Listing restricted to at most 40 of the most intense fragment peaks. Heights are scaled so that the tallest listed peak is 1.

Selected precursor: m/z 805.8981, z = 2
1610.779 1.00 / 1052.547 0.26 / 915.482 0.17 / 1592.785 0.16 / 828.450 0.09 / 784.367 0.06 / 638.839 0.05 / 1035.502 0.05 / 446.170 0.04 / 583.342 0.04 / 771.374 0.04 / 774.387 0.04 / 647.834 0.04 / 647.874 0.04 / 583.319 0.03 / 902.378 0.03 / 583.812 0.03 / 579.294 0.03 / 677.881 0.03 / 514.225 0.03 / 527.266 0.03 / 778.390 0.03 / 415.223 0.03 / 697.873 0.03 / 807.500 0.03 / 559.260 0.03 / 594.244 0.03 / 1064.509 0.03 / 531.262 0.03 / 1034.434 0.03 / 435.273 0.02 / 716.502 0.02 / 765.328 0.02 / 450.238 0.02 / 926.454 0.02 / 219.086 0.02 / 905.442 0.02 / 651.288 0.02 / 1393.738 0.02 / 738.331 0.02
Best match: GC(+57.02)VELHSHNAAFIR
Reliability: 99%
Formula: C69H107N23O20S | Calculated monoisotopic mass: 1609.7783 Da | Error: +2.0 ppm | Share of listed intensity explained: 33% | Bond coverage: 8 of 13 | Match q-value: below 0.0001 | Order not fixed by the main ion series: G1-C2, H8-N9, F12-R14
Matched peaks:
1610.779 1.00 <unknown> / 1052.547 0.26 <y9+> / 915.482 0.17 <y8+> / 1592.785 0.16 <unknown> / 828.450 0.09 <y7+> / 784.367 0.06 <unknown> / 638.839 0.05 <y11-H2O++> / 1035.502 0.05 <y9-NH3+> / 446.170 0.04 <b4+> / 583.342 0.04 <unknown> / 771.374 0.04 <unknown> / 774.387 0.04 <unknown> / 647.834 0.04 <y11++> / 647.874 0.04 <unknown> / 583.319 0.03 <y10++> / 902.378 0.03 <b8-H2O+> / 583.812 0.03 <unknown> / 579.294 0.03 <unknown> / 677.881 0.03 <unknown> / 514.225 0.03 <unknown> / 527.266 0.03 <unknown> / 778.390 0.03 <unknown> / 415.223 0.03 <unknown> / 697.873 0.03 <unknown> / 807.500 0.03 <unknown> / 559.260 0.03 <b5+> / 594.244 0.03 <unknown> / 1064.509 0.03 <unknown> / 531.262 0.03 <a5+> / 1034.434 0.03 <b9+> / 435.273 0.02 <y3+> / 716.502 0.02 <unknown> / 765.328 0.02 <b7-H2O+> / 450.238 0.02 <unknown> / 926.454 0.02 <unknown> / 219.086 0.02 <unknown> / 905.442 0.02 <unknown> / 651.288 0.02 <unknown> / 1393.738 0.02 <y12+> / 738.331 0.02 <unknown>

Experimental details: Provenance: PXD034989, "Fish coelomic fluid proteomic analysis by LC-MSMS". Digestion protease: trypsin. The data come from timsTOF Pro.